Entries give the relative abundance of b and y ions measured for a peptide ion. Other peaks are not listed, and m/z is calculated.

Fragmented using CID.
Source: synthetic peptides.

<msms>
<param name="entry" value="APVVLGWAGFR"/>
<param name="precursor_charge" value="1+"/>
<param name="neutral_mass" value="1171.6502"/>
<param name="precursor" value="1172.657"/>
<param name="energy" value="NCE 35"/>
<mz_array>367.234 379.209 450.246 480.318 537.340 636.325 693.347 723.419 794.456 806.431 851.477 905.499 998.546 1004.568 1101.620</mz_array>
<intensity_array>21 7 26 38 34 22 41 100 71 39 57 44 59 63 15</intensity_array>
<annotation>"b4" "y3" "y4" "b5" "b6" "y5" "y6" "b7" "b8" "y7" "b9" "y8" "b10" "y9" "y10"</annotation>
</msms>

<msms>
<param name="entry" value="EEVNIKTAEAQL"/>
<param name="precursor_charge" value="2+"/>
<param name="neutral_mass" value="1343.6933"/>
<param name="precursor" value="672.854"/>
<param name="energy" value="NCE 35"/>
<mz_array>259.092 260.160 331.198 357.195 358.161 443.237 460.240 472.204 494.277 507.759 531.277 543.811 585.288 607.307 608.333 632.325 713.383 760.420 814.430 873.504 885.468 987.547 1014.510 1085.547 1086.615 1213.606</mz_array>
<intensity_array>8 11 11 1 6 6 11 6 1 2 5 16 43 100 36 14 6 94 6 13 18 25 28 32 34 2</intensity_array>
<annotation>"b2" "y2" "y3" "b6^2" "b3" "b8^2" "y4" "b4" "y9^2" "b9^2" "y5" "y10^2" "b5" "b11^2" "y11^2" "y6" "b6" "y7" "b7" "y8" "b8" "y9" "b9" "b10" "y10" "b11"</annotation>
</msms>

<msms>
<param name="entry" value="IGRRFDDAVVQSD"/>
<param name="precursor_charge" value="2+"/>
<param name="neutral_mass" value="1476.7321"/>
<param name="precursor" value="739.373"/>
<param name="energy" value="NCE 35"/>
<mz_array>327.214 349.135 373.209 430.722 448.204 466.241 483.315 515.775 547.272 565.309 576.270 618.309 629.339 630.383 654.321 672.855 682.831 733.336 745.410 848.363 860.437 931.474 995.432 1030.543 1129.611 1151.533 1257.670</mz_array>
<intensity_array>8 14 33 88 16 24 12 39 5 50 1 33 79 26 12 37 56 3 29 16 100 10 2 13 4 5 1</intensity_array>
<annotation>"b3" "y3" "b6^2" "b7^2" "y4" "b8^2" "b4" "b9^2" "y5" "b10^2" "y10^2" "y6" "b11^2" "b5" "y11^2" "b12^2" "y12^2" "y7" "b6" "y8" "b7" "b8" "y9" "b9" "b10" "y10" "b11"</annotation>
</msms>

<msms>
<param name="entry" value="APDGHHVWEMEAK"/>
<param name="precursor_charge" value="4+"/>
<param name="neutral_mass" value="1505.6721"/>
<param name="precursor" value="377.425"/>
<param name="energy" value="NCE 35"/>
<mz_array>147.113 169.097 174.100 218.150 239.620 284.124 300.809 304.141 308.135 341.146 343.832 347.193 357.670 387.503 397.181 408.526 430.517 446.715 450.709 454.196 478.204 479.219 515.245 580.751 583.774 607.276 612.285 645.272</mz_array>
<intensity_array>4 2 2 20 8 3 31 3 4 3 38 29 7 2 1 8 10 7 30 5 23 61 100 14 1 7 2 1</intensity_array>
<annotation>"y1" "b2" "y3^2" "y2" "y4^2" "b3" "b8^3" "y5^2" "b6^2" "b4" "y8^3" "y3" "b7^2" "b10^3" "y6^2" "y10^3" "b11^3" "y7^2" "b8^2" "b12^3" "b5" "y12^3" "y8^2" "b10^2" "y9^2" "y5" "y10^2" "b11^2"</annotation>
</msms>

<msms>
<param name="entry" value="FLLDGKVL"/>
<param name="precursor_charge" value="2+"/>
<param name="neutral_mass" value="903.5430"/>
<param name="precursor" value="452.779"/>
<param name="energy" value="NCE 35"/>
<mz_array>132.102 231.170 261.160 322.703 374.244 387.231 416.287 489.271 531.314 644.398 674.387 757.482 773.456</mz_array>
<intensity_array>1 2 44 3 9 4 9 5 25 100 3 2 12</intensity_array>
<annotation>"y1" "y2" "b2" "y6^2" "b3" "b7^2" "y4" "b4" "y5" "y6" "b6" "y7" "b7"</annotation>
</msms>

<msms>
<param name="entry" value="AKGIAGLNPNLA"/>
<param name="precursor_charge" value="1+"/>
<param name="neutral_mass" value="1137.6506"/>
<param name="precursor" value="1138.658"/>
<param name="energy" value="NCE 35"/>
<mz_array>370.245 414.235 441.282 498.303 528.278 611.388 698.383 725.430 769.420 822.483 882.504 936.526 939.526 1049.610 1067.621</mz_array>
<intensity_array>6 11 5 4 8 36 4 100 11 10 1 15 9 93 4</intensity_array>
<annotation>"b4" "y4" "b5" "b6" "y5" "b7" "y7" "b8" "y8" "b9" "y9" "b10" "y10" "b11" "y11"</annotation>
</msms>

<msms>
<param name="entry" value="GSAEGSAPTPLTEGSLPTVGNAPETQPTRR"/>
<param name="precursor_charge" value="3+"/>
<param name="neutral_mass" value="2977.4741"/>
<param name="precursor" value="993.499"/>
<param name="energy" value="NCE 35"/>
<mz_array>560.231 613.815 762.400 890.969 1006.014 1210.132 1245.651 1289.167 1317.678</mz_array>
<intensity_array>3 2 5 2 2 100 12 6 11</intensity_array>
<annotation>"b7" "y11^2" "y14^2" "y17^2" "y19^2" "y23^2" "y24^2" "y25^2" "y26^2"</annotation>
</msms>

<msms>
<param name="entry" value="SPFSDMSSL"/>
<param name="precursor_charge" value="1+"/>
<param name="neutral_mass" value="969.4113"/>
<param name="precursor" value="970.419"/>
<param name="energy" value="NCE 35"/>
<mz_array>306.166 332.160 419.193 534.219 552.233 639.265 665.260 752.292 786.334 839.324 883.387</mz_array>
<intensity_array>2 3 4 31 1 13 41 35 14 100 6</intensity_array>
<annotation>"y3" "b3" "b4" "b5" "y5" "y6" "b6" "b7" "y7" "b8" "y8"</annotation>
</msms>

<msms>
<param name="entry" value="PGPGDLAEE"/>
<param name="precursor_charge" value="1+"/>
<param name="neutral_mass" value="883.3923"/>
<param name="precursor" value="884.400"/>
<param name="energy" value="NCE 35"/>
<mz_array>309.156 424.183 461.224 537.267 576.251 608.304 633.273 730.325 737.346 787.347</mz_array>
<intensity_array>15 80 1 10 2 24 2 100 83 21</intensity_array>
<annotation>"b4" "b5" "y4" "b6" "y5" "b7" "y6" "y7" "b8" "y8"</annotation>
</msms>